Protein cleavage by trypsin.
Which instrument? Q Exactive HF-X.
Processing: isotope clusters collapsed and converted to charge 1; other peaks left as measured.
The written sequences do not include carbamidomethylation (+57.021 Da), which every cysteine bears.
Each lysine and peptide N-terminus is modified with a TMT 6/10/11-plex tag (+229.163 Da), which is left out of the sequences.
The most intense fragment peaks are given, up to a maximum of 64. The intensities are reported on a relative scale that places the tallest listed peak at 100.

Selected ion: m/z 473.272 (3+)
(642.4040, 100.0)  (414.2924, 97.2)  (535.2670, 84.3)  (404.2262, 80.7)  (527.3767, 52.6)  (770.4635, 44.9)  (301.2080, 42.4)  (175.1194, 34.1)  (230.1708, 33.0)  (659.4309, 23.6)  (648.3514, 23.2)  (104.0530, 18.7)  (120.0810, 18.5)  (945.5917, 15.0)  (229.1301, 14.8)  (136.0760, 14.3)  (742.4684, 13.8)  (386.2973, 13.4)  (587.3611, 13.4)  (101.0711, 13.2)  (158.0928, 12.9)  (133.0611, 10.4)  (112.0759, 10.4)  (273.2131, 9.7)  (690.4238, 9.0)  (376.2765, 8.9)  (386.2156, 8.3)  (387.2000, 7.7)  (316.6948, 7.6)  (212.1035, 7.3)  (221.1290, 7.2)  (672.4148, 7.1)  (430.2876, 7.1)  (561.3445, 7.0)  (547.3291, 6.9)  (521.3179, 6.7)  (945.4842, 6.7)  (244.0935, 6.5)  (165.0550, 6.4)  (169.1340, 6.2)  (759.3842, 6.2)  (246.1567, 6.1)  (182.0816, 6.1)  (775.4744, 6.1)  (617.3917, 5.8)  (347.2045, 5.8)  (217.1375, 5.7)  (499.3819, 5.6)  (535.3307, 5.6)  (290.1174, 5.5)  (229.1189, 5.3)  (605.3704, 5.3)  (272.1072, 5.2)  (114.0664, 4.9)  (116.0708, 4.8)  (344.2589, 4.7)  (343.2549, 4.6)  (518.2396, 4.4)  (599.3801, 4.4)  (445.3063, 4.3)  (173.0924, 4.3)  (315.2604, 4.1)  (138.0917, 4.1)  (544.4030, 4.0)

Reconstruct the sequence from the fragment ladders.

The precursor ion at m/z 473.272 carries charge 3+, so its neutral mass is 1416.794 Da.

With water plus a proton (19.018) as the starting point, the y ladder from the C-terminus reads:
y1 175.1194: +156.1016 = R
y2 246.1567: +71.0373 = A
y3 347.2045: +101.0478 = T
y4 404.2262: +57.0217 = G
y5 535.2670: +131.0408 = M
y6 648.3514: +113.0844 = L/I
Last y ion to MH+: 769.45 = an unassigned stretch

The b ladder begins at 1.007 (a proton) and is read from the N-terminus:
b1 301.2080: +300.2007 = A with the terminal +229.16
b2 414.2924: +113.0844 = L/I
b3 527.3767: +113.0843 = L/I
b4 642.4040: +115.0273 = D
b5 770.4635: +128.0595 = Q

The match is ALLDQLMGTAR (calculated mass 1416.796 Da). The steps do not tell L from I, so the letters chosen there are not shown by the ladders.

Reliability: 99%
Matched peaks:
- b4+, 642.4040
- b2+, 414.2924
- y5+, 535.2670
- y4+, 404.2262
- b3+, 527.3767
- b5+, 770.4635
- b1+, 301.2080
- y1+, 175.1194
- intact tag, 230.1708
- y6+, 648.3514
- imm(M), 104.0530
- y2-NH3+, 229.1301
- a5+, 742.4684
- a2+, 386.2973
- imm(Q), 101.0711
- y1-NH3+, 158.0928
- a1+, 273.2131
- y4-H2O+, 386.2156
- y4-NH3+, 387.2000
- internal-DQ, 244.0935
- y7-NH3+, 759.3842
- y2+, 246.1567
- y3+, 347.2045
- a3+, 499.3819
- internal-MGT, 290.1174
- internal-LD, 229.1189
- internal-MGT-H2O, 272.1072
- y5-NH3+, 518.2396
- internal-TA, 173.0924